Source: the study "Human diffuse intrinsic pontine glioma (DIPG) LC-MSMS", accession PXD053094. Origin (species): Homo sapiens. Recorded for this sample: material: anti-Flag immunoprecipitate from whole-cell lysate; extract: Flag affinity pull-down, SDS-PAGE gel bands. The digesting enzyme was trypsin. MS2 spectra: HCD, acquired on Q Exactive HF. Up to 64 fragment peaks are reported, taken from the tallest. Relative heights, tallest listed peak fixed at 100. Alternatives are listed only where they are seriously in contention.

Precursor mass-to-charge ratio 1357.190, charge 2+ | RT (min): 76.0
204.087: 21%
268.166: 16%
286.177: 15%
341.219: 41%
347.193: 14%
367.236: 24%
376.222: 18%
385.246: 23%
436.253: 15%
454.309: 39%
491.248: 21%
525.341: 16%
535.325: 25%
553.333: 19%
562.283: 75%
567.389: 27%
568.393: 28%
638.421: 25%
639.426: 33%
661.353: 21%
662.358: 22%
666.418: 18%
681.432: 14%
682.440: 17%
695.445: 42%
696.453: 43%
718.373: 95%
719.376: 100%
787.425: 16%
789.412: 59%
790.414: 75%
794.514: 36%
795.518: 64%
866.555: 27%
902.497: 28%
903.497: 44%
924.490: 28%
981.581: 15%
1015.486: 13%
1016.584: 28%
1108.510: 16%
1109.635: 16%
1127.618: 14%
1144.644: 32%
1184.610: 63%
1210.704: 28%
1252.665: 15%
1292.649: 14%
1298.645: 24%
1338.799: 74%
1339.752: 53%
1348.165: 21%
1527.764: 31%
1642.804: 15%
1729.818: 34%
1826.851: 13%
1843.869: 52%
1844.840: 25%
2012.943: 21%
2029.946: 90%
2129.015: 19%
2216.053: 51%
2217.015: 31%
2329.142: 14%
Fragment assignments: 347.193 -> y(3) +AEK; 787.425 -> y(7); 924.490 -> y(8) +H; 1184.610 -> y(10) +PY; 1298.645 -> y(11) +N; 1527.764 -> y(13) +TQ; 1642.804 -> y(14) +D; 1729.818 -> y(15) +S; 1843.869 -> y(16) +N; 2029.946 -> y(17) +W; 1015.486 -> y(17)^2+; 2129.015 -> y(18) +V; 2216.053 -> y(19) +S; 1108.510 -> y(19)^2+; 2329.142 -> y(20) +I; 286.177 -> b(3) +LAT; 385.246 -> b(4) +V; 1826.851 -> y(16)-NH3; 2012.943 -> y(17)-NH3; 268.166 -> b(3)-H2O; 367.236 -> b(4)-H2O; 666.418 -> b(7)-H2O; 1348.165 -> precursor-H2O^2+
Top candidate: LATVISVWNSDTQNPYHQQALAEK 99%
Mods: none
Molecular formula: C120H185N33O39
Calculated mass: 2712.3507 Da
Explained intensity: 31%
Cleavages seen: 14 of 23
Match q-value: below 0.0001
Protein match: Gem-associated protein 4 (GEMIN4, P57678)
Position in protein: 269-292
Order taken from the database: L1-T3, T12-Q13, P15-Y16, Q18-L21, A22-K24